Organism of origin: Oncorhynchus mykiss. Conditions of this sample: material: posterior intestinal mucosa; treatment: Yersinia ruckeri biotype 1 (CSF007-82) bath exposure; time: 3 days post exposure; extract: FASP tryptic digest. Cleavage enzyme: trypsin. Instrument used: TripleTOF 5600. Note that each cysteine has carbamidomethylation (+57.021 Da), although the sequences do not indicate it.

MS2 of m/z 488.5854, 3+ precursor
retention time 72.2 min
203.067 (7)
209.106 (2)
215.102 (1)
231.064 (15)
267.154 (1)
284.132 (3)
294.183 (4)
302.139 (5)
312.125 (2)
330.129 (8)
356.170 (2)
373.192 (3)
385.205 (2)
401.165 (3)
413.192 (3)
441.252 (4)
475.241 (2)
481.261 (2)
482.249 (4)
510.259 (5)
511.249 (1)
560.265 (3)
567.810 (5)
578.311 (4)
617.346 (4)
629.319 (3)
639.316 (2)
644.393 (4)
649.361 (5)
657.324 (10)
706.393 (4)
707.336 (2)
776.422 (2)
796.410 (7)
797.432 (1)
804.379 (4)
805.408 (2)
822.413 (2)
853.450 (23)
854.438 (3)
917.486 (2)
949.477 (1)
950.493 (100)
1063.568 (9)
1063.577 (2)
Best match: DDVALPGFAHFFK [99%]
Elemental formula: C71H98N16O18; Calculated monoisotopic mass: 1462.7245 Da; Precursor mass error: +6.7 ppm; Bonds covered: 9 of 12; Residues whose order the peaks leave open: F8-A9, F12-K13
Annotation:
294.183 → y2
441.252 → y3
578.311 → y4
796.410 → y6
853.450 → y7
950.493 → y8
1063.568 → y9
567.810 → y10^2
617.346 → y11^2
231.064 → b2
330.129 → b3
401.165 → b4
312.125 → b3-18
203.067 → a2
302.139 → a3
209.106 → internal-AH
215.102 → internal-DV
356.170 → internal-FAH
413.192 → internal-GFAH